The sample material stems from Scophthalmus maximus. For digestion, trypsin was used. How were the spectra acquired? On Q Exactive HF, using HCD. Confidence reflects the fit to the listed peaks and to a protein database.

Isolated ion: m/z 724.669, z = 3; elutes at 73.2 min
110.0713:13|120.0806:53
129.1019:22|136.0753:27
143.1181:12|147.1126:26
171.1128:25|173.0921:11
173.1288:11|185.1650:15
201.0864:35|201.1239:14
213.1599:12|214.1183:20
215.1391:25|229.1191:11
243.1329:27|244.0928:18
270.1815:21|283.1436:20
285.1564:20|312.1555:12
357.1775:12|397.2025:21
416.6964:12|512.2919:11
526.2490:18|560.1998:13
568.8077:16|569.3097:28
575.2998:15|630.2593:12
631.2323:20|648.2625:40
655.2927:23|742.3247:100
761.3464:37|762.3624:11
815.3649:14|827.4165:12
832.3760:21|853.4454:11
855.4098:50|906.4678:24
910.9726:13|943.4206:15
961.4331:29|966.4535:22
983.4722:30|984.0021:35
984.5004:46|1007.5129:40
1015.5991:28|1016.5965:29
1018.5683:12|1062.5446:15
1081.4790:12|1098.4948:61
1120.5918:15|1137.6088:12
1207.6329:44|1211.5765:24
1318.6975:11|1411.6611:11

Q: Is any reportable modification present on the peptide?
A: No reportable modification.

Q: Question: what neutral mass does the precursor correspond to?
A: M = (m/z − 1.00728) × 3 = 2170.985 Da.

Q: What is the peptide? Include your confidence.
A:
1. QAFDDAIAELDQLSEESYK 99%

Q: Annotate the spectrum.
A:
147.1126 → y1
526.2490 → y4
655.2927 → y5
742.3247 → y6
855.4098 → y7
983.4722 → y8
1098.4948 → y9
1211.5765 → y10
1411.6611 → y12
648.2625 → b6
761.3464 → b7
832.3760 → b8
961.4331 → b9
129.1019 → y1-18
560.1998 → b5-17
631.2323 → b6-17
943.4206 → b9-18
173.0921 → internal-AE-28
173.1288 → internal-LS-28
201.0864 → internal-AE
201.1239 → internal-LS
229.1191 → internal-LD
244.0928 → internal-DQ
357.1775 → internal-LDQ
120.0806 → immonium F
136.0753 → immonium Y
Likely also present: LESLTDEINFLR (2+, m/z 725.39): b2 243.1329, y7 906.4678, y8 1007.5129, y9 1120.5918, y10 1207.6329